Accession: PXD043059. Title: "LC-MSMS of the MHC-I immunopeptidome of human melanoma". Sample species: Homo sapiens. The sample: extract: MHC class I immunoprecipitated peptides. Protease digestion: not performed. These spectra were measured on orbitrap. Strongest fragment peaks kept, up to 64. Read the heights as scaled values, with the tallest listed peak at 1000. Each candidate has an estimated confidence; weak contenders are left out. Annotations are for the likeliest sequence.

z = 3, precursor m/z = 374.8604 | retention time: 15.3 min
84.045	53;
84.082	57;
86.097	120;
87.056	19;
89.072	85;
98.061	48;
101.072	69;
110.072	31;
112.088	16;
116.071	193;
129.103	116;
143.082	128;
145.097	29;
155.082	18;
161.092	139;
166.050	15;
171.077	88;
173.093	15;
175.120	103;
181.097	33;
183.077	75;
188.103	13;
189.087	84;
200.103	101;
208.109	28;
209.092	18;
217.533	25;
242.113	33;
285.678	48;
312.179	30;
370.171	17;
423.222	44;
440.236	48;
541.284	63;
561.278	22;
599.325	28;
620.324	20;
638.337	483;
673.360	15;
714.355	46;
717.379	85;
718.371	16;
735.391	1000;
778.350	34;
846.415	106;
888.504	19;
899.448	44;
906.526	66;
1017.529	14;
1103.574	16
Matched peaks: {"y1 +R": 175.120, "y2 +H": 312.179, "y3 +Q": 440.236, "y4 +T": 541.284, "y5 +P": 638.337, "y6 +P": 735.391, "b2 +ST": 189.087, "y5-H2O": 620.324, "y6-H2O": 717.379, "y6-NH3": 718.371, "y7-NH3": 846.415, "y7-H2O++": 423.222, "y9-H2O": 1017.529, "b2-H2O": 171.077, "b3-H2O": 242.113, "b4-H2O": 370.171, "a2": 161.092, "internal TA-CO": 145.097, "internal TA-H2O": 155.082, "internal TA": 173.093, "internal AQ": 200.103, "internal PPTQH": 561.278, "immonium Q-NH3": 84.045, "immonium Q": 101.072, "immonium H": 110.072, "immonium R-NH3": 112.088}
Assignment: STAQPPTQHR (confidence 99%)
Mods: none | Chemical formula: C46H75N17O16 | Mass error: +1.4 ppm | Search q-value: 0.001 | Protein: Interferon regulatory factor 2-binding protein 1 (IRF2BP1, Q8IU81) | Organism: Homo sapiens | Measured neutral mass: 1121.559 Da | Stretches of unproven order: S1-T2, A3-Q4